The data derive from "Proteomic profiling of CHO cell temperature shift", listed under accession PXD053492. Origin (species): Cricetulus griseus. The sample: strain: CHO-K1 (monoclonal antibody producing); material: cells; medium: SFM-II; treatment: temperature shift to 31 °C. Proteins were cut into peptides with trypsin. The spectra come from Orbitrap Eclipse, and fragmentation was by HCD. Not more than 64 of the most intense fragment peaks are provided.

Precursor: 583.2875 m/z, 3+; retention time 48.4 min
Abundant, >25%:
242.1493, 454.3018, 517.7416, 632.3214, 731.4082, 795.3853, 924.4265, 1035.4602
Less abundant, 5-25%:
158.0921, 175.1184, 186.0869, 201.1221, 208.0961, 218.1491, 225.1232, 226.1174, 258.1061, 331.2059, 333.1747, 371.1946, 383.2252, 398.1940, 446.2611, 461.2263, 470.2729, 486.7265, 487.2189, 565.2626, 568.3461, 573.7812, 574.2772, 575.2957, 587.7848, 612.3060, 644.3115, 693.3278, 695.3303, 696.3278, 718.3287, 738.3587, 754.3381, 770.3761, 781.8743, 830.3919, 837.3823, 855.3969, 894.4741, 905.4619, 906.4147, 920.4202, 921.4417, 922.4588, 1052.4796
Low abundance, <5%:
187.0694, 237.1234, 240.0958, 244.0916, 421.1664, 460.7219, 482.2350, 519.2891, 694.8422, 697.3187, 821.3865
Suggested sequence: NASSTLSSAVHSQCVTR
Conf.: 75%
Ion assignments:
  175.1184 y1
  693.3278 y6
  830.3919 y7
  587.7848 y11++
  644.3115 y12++
  694.8422 y13++
  738.3587 y14++
  781.8743 y15++
  186.0869 b2
  574.2772 b6
  158.0921 a2